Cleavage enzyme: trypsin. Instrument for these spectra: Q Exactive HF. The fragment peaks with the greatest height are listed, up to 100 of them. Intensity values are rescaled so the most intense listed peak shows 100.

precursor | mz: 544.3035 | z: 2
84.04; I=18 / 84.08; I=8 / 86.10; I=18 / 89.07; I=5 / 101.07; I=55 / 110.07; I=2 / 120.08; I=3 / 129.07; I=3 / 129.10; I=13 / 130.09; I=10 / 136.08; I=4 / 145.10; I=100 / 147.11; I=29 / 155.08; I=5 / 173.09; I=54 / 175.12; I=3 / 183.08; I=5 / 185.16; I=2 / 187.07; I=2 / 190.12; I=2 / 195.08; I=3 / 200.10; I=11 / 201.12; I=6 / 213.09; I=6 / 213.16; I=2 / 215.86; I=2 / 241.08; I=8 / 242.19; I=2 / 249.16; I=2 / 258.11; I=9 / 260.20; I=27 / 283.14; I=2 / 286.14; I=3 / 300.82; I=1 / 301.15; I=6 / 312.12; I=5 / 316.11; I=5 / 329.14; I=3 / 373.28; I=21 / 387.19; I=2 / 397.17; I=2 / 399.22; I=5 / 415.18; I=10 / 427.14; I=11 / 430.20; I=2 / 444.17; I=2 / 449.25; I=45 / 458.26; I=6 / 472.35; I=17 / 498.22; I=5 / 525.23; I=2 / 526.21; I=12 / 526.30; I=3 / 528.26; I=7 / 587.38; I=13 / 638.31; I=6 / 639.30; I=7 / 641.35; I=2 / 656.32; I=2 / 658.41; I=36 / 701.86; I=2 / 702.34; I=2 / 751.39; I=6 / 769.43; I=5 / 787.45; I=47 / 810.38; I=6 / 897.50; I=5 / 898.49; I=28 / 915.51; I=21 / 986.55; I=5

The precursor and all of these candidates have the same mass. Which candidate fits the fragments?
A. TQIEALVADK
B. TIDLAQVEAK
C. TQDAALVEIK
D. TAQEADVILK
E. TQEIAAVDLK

Candidate D. Matches (b and y ions) = 2 for A, 2 for B, 3 for C, 13 for D and 3 for E.

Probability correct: 0.99
Interpreted peaks: {"imm. E-H2O": 84.04, "imm. K-NH3": 84.08, "imm. L/I": 86.10, "imm. Q": 101.07, "y1-H2O": 129.10, "y1-NH3": 130.09, "a2": 145.10, "y1": 147.11, "b2-H2O": 155.08, "b2": 173.09, "VI-CO internal": 185.16, "AD internal": 187.07, "AQ internal": 200.10, "VI internal": 213.16, "y2-H2O": 242.19, "QE internal": 258.11, "y2": 260.20, "b3-H2O": 283.14, "ADV internal": 286.14, "b3": 301.15, "EAD internal": 316.11, "AQE internal": 329.14, "y3": 373.28, "ADVI internal": 399.22, "EADV internal": 415.18, "b4": 430.20, "QEAD internal": 444.17, "y8-H2O++": 449.25, "y8++": 458.26, "y4": 472.35, "y5": 587.38, "y6": 658.41, "y7": 787.45, "y8-H2O": 897.50, "y8-NH3": 898.49, "y8": 915.51, "y9": 986.55}